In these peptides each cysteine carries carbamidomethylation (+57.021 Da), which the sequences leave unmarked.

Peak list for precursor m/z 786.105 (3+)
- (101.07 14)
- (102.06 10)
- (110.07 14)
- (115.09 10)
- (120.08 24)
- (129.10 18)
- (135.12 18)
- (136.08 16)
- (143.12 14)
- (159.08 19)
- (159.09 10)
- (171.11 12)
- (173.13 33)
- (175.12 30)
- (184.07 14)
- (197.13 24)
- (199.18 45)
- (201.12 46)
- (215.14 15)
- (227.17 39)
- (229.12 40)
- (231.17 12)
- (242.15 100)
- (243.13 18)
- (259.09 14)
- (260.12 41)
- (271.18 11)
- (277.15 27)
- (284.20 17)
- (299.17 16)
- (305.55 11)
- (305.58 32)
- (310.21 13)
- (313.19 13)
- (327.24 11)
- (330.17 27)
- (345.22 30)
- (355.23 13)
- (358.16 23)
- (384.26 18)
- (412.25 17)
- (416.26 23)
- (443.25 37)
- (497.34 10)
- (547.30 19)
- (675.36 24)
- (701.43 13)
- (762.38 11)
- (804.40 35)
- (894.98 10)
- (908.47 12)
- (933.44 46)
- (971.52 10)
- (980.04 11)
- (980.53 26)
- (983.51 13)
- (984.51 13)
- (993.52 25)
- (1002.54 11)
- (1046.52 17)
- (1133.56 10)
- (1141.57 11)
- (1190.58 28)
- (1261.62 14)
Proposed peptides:
#1 AGLLGLLEEMRDDKLAQLITR via the M+1 peak (0.25)
#2 AGLLGLLEEMRDDKLAQLITR(cit) (0.10)
#3 something else (0.65)
Neutral mass: 2355.293 Da (M+1 peak)
Labelled peaks (first sequence): a2 = 101.07, imm. E = 102.06, y1 = 175.12, b3 = 242.15, a4 = 327.24, b4 = 355.23, a5 = 384.26, b5 = 412.25, y6 = 701.43

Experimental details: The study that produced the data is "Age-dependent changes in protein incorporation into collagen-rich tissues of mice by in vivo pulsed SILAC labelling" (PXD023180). Material from Mus musculus was analysed. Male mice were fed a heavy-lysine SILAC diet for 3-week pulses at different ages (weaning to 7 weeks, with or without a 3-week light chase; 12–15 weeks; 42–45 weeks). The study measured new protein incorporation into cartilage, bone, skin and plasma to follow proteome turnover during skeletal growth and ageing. Recorded for this sample: treatment: pulsed SILAC heavy lysine diet. Peptides were produced with trypsin as the protease. Fragmentation by HCD.